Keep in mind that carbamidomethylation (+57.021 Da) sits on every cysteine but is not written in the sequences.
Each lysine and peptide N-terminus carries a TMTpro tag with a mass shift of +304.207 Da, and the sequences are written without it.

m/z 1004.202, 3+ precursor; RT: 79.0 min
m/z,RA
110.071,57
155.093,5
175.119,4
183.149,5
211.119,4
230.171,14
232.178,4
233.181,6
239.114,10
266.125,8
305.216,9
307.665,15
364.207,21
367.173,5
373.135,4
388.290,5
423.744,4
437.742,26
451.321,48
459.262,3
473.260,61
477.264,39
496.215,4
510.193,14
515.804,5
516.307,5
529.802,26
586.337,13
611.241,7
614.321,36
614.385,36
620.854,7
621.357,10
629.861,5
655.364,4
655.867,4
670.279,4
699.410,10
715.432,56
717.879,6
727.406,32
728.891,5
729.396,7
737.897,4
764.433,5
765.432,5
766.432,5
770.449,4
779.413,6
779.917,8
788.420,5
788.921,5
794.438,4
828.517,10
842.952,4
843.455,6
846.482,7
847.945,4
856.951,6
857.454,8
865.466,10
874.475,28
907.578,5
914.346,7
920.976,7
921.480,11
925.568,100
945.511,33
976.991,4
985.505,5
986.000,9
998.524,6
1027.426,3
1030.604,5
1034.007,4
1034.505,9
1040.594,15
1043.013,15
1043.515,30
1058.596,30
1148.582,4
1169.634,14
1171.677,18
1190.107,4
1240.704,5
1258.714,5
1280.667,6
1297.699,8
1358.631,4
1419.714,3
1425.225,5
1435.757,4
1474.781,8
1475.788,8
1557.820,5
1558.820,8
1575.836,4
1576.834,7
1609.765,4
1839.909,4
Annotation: 110.071 = immonium H | 211.119 = internal-TH-CO | 239.114 = internal-TH | 266.125 = internal-HQ | 305.216 = cleaved tag | 307.665 = b3++ | 364.207 = b4++ | 367.173 = internal-THQ | 373.135 = internal-QED | 437.742 = b5++ | 451.321 = y1 | 473.260 = b6++ | 477.264 = b2 | 496.215 = internal-ETHQ | 510.193 = internal-HQED | 529.802 = b7++ | 614.321 = b3 | 614.385 = y2 | 620.854 = b9-H2O++ | 621.357 = b9-H2O++ M+1 | 629.861 = b9++ | 699.410 = a4 | 715.432 = y3 | 717.879 = y9++ | 727.406 = b4 | 728.891 = b11-H2O++ | 729.396 = b11-H2O++ M+1 | 737.897 = b11++ | 779.413 = b12-H2O++ | 779.917 = b12-H2O++ M+1 | 788.420 = b12++ | 788.921 = b12++ M+1 | 828.517 = y4 | 846.482 = a5 | 847.945 = b13-H2O++ | 856.951 = b13++ | 857.454 = b13++ M+1 | 874.475 = b5 | 920.976 = b14++ | 921.480 = b14++ M+1 | 925.568 = y5 | 945.511 = b6 | 976.991 = b15-NH3++ | 985.505 = b15++ | 986.000 = b15++ M+1 | 1030.604 = a7 | 1034.007 = b16-H2O++ | 1034.505 = b16-NH3++ | 1040.594 = y6 | 1043.013 = b16++ | 1043.515 = b16++ M+1 | 1058.596 = b7 | 1169.634 = y7 | 1171.677 = b8 | 1240.704 = b9-H2O | 1258.714 = b9 | 1280.667 = y8-NH3 | 1297.699 = y8 | 1474.781 = b11 | 1475.788 = b11 M+1 | 1557.820 = b12-H2O | 1558.820 = b12-H2O M+1 | 1575.836 = b12 | 1576.834 = b12 M+1
Proposed peptide: GDHLFALLSSETHQEDPITYK isolated at M+1
Match probability: 0.90
Mods: only the fixed ones; Intensity explained: 85%; Bond coverage: 18 of 20; Protein: Helicase MOV-10 (MOV10, Q9HCE1); Residues: 394-414; Taxon: Homo sapiens; Precursor neutral mass: 3009.584 Da (M+1 peak)

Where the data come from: Derived from Homo sapiens. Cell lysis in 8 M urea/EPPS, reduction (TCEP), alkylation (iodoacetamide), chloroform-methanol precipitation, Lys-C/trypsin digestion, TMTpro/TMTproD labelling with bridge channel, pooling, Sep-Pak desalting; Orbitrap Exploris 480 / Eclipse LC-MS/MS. Conditions of this sample: material: cells. Proteolytic enzyme: trypsin. Fragmentation = HCD.